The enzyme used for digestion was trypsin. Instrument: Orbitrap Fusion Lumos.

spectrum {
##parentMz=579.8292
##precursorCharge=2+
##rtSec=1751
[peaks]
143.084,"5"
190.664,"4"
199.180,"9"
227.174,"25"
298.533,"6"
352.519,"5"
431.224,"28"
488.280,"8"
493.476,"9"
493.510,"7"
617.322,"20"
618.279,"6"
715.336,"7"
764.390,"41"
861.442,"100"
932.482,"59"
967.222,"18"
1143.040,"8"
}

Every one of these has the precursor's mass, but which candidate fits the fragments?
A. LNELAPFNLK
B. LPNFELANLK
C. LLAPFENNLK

Candidate C: LLAPFENNLK. Looking at matched b and y ions, we get 0 for A, 0 for B and 7 for C.

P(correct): 99%
Interpreted peaks:
  488.280 y4
  617.322 y5
  764.390 y6
  861.442 y7
  431.224 y7 2+
  932.482 y8
  227.174 b2
  199.180 a2
  715.336 internal PFENNL